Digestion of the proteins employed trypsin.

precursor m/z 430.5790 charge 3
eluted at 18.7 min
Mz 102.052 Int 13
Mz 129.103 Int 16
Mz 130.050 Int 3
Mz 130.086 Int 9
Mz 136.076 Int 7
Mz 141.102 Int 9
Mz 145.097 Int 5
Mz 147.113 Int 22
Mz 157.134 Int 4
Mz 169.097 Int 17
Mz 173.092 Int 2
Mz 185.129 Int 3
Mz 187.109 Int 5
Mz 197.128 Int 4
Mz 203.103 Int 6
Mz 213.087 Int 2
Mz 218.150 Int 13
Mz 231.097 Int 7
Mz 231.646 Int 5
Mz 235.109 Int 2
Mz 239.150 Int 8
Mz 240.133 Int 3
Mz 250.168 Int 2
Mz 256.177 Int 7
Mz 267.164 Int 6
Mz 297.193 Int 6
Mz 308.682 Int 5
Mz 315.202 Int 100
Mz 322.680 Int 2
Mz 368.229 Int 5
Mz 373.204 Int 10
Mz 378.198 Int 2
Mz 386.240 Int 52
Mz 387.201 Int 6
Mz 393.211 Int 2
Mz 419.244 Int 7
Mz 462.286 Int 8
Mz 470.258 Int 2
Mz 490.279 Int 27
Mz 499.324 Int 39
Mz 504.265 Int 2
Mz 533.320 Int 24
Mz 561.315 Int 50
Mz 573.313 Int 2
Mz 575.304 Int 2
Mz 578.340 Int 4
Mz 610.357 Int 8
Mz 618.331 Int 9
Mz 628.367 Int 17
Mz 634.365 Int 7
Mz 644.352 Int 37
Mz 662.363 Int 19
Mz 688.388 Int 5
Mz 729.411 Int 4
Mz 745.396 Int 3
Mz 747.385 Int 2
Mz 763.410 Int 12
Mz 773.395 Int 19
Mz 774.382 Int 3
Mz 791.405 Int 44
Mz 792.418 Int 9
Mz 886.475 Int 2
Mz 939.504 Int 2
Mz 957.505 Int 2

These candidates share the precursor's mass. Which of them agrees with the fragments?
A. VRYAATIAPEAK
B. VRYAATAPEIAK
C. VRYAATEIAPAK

C

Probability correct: 99%
Matched peaks:
| m/z | ion |
|---|---|
| 129.103 | y(1)-18 |
| 130.086 | y(1)-17 |
| 136.076 | Imm-Y |
| 141.102 | int(AP-28) |
| 145.097 | int(AT-28) |
| 147.113 | y(1) |
| 157.134 | int(IA-28) |
| 169.097 | int(AP) |
| 173.092 | int(AT) |
| 185.129 | int(IA) |
| 203.103 | int(TE-28) |
| 213.087 | int(TE-18) |
| 218.150 | y(2) |
| 231.097 | int(TE) |
| 235.109 | int(YA) |
| 239.150 | b(2)-17 |
| 240.133 | int(APA) |
| 250.168 | y(5)(2+) |
| 256.177 | b(2) |
| 297.193 | y(3)-18 |
| 315.202 | y(3) |
| 322.680 | b(6)-18(2+) |
| 368.229 | y(4)-18 |
| 386.240 | y(4) |
| 387.201 | b(7)-18(2+) |
| 419.244 | b(3) |
| 490.279 | b(4) |
| 499.324 | y(5) |
| 533.320 | a(5) |
| 561.315 | b(5) |
| 610.357 | y(6)-18 |
| 628.367 | y(6) |
| 634.365 | a(6) |
| 644.352 | b(6)-18 |
| 662.363 | b(6) |
| 729.411 | y(7) |
| 763.410 | a(7) |
| 773.395 | b(7)-18 |
| 774.382 | b(7)-17 |
| 791.405 | b(7) |
| 886.475 | b(8)-18 |